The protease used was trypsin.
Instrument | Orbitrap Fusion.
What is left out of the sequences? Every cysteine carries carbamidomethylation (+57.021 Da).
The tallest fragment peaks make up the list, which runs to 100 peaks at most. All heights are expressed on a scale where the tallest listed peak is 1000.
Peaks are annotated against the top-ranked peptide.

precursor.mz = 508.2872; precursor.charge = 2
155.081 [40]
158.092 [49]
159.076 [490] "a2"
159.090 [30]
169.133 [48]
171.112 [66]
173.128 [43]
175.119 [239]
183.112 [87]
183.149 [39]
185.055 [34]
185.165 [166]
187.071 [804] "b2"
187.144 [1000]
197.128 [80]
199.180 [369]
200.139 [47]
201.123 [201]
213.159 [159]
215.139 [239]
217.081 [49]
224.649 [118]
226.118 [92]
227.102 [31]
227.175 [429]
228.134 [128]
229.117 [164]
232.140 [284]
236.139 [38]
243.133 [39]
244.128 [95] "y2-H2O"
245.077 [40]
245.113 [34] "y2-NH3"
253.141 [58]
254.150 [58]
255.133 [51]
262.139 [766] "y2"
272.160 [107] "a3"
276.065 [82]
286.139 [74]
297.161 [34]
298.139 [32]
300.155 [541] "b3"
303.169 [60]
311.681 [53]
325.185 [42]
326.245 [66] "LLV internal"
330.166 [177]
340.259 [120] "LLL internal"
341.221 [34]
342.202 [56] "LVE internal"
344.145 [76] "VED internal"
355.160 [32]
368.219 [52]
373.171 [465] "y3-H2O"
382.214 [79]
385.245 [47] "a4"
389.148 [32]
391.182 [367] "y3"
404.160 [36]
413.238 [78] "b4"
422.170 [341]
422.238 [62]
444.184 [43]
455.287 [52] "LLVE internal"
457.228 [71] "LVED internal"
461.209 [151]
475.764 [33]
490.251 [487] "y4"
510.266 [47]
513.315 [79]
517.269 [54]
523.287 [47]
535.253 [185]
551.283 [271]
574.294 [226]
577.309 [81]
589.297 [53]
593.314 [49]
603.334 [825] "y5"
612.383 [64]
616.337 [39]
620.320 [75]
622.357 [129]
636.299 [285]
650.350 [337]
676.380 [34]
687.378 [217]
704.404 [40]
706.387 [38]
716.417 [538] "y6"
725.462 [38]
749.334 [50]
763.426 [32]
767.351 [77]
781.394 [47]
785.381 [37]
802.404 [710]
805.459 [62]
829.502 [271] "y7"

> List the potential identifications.
GELLLVEDK
Conf.: secure
Probable co-eluting peptide: TLDLLNDGR, 2+, precursor 508.77. Ions: y1 175.12, b2 215.14, y2 232.14, b3 330.17, y4 461.21, y5 574.29, y6 687.38, y7 802.40